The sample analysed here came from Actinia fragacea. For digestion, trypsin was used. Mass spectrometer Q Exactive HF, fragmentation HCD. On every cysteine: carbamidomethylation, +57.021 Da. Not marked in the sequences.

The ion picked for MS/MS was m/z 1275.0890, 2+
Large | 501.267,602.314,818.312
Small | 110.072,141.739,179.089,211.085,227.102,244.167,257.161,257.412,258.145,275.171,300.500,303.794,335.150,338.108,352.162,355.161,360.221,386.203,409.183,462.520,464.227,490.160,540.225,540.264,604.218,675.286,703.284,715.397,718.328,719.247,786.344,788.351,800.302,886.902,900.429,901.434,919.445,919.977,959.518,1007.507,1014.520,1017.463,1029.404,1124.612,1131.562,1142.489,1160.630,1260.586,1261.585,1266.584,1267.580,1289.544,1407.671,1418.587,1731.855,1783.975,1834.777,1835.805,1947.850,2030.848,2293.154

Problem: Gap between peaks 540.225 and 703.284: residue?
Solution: Difference 163.059, in line with tyrosine (Y) (residue mass 163.063).

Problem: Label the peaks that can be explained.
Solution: imm H = 110.072 | int PE = 227.102 | y2-H2O = 257.161 | y2-NH3 = 258.145 | y2 = 275.171 | b3 = 352.162 | int PEQ = 355.161 | y3-H2O = 386.203 | b4 = 409.183 | y4 = 501.267 | b5 = 540.225 | y5 = 602.314 | a6 = 675.286 | b6 = 703.284 | y6 = 715.397 | b7-H2O = 800.302 | b7 = 818.312 | y8 = 959.518 | b9 = 1029.404 | y10 = 1131.562 | b10 = 1142.489 | precursor-NH3++ = 1266.584 | b11 = 1289.544 | y12 = 1407.671 | b12 = 1418.587 | y15 = 1731.855 | b16 = 1834.777 | b17 = 1947.850

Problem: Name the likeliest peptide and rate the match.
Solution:
#1 VDHGMYDPNLFEGDMLLTPEQK (prob. 99%)

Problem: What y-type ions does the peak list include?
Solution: y2, y4, y5, y6, y8, y10, y12 and y15.

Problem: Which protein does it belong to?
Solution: Metalloendopeptidase (LOC116290999, A0A6P8HE49, Actinia tenebrosa), residues 16 to 37.

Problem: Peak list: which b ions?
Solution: b3, b4, b5, b6, b7, b9, b10, b11, b12, b16 and b17.

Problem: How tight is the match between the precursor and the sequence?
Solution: The calculated m/z comes out at 1275.0880, for an error of +0.8 ppm.